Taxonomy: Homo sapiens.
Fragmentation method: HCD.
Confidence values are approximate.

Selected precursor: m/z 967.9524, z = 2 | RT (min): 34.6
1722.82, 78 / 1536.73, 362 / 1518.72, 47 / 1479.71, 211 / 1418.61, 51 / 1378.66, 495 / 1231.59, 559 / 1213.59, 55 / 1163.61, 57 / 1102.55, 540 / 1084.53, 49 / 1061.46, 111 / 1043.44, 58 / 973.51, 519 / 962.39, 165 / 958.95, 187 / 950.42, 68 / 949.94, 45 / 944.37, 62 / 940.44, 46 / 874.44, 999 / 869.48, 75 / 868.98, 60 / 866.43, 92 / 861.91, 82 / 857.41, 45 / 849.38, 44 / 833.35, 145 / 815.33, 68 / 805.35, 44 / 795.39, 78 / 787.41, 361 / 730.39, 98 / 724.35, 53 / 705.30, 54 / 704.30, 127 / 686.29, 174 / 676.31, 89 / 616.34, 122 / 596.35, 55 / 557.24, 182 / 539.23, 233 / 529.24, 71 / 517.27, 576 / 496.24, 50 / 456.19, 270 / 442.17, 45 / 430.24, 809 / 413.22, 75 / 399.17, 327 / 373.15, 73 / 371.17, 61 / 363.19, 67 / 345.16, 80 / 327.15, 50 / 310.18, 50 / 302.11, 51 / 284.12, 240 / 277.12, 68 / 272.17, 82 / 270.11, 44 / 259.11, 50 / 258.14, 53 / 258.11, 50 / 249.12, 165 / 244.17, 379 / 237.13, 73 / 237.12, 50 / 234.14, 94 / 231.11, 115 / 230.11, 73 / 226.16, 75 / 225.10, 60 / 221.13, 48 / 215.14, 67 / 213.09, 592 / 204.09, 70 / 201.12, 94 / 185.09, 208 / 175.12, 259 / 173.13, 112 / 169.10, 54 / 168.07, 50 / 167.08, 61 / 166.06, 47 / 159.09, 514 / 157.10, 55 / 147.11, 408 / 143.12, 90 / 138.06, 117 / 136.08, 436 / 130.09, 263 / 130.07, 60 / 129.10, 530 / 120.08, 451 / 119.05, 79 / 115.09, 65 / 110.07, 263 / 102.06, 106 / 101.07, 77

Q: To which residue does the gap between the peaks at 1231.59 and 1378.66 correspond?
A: Measured gap 147.07 versus residue mass 147.07: a match to phenylalanine (F).

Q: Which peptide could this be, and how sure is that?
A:
- PDWGTFEEVSGNVSPGTR [confident, 99%]

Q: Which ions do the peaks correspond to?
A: 102.06 imm E, 120.08 imm F, 159.09 imm W, 175.12 y1, 185.09 a2, 213.09 b2, 221.13 int TF-CO, 231.11 int TF-H2O, 249.12 int TF, 259.11 int FE-H2O, 277.12 int FE, 302.11 int DW, 327.15 int WGT-H2O, 345.16 int WGT, 371.17 a3, 399.17 b3, 413.22 y4-NH3, 430.24 y4, 456.19 b4, 517.27 y5, 529.24 a5, 539.23 b5-H2O, 557.24 b5, 616.34 y6, 676.31 a6, 686.29 b6-H2O, 704.30 b6, 730.39 y7, 787.41 y8, 805.35 a7, 815.33 b7-H2O, 833.35 b7, 857.41 y9-NH3, 861.91 y16^2, 874.44 y9, 958.95 p-H2O^2, 962.39 b8, 973.51 y10, 1061.46 b9, 1102.55 y11, 1213.59 y12-H2O, 1231.59 y12, 1378.66 y13, 1479.71 y14, 1518.72 y15-H2O, 1536.73 y15, 1722.82 y16

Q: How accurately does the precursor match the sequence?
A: theoretical_mz=967.9476; error=+5.0 ppm.

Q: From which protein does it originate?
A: Fibrinogen alpha chain (FGA, P02671), residues 408 to 425.

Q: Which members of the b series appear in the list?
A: b2, b3, b4, b5, b6, b7, b8 and b9.